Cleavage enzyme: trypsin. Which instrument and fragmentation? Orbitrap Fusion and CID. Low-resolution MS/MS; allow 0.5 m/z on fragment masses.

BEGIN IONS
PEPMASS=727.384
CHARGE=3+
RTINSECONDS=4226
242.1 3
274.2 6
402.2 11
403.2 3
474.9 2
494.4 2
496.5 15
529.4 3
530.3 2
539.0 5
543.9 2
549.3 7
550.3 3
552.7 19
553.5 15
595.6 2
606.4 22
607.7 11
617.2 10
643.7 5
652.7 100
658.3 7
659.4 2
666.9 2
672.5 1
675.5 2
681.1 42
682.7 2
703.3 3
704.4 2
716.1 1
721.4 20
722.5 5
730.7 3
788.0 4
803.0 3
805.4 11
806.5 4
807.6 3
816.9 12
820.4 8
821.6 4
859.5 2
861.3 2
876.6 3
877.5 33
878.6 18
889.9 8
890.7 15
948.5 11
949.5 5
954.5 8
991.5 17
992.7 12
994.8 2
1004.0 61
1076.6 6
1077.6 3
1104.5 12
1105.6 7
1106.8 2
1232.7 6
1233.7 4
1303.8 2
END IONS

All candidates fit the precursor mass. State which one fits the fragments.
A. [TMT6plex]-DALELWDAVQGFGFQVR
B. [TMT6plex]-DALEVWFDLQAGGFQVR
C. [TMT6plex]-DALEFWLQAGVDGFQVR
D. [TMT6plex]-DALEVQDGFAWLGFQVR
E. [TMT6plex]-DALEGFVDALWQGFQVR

[TMT6plex]-DALEFWLQAGVDGFQVR, labeled C.

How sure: very strong
Labelled peaks: 652.7 b(9)++, 681.1 b(10)++, 877.5 y(8), 606.4 y(5), 721.4 y(6), 552.7 b(7)++, 878.6 y(8) M+1, 991.5 b(6), 496.5 b(6)++, 1104.5 b(7), 816.9 b(13)++, 992.7 b(6) M+1, 805.4 b(5), 402.2 y(3), 948.5 y(9), 617.2 b(8)++, 889.9 b(14)++, 820.4 y(7), 658.3 b(4), 1105.6 b(7) M+1, 549.3 y(4), 274.2 y(2), 1232.7 b(8), 722.5 y(6) M+1, 949.5 y(9) M+1, 539.0 y(10)++, 788.0 b(12)++, 1233.7 b(8) M+1, 806.5 b(5) M+1, 403.2 y(3) M+1, 550.3 y(4) M+1, 529.4 b(3), 703.3 y(6)-H2O, 474.9 y(9)++, 595.6 y(11)++, 859.5 y(8)-H2O, 1303.8 b(9), 659.4 b(4) M+1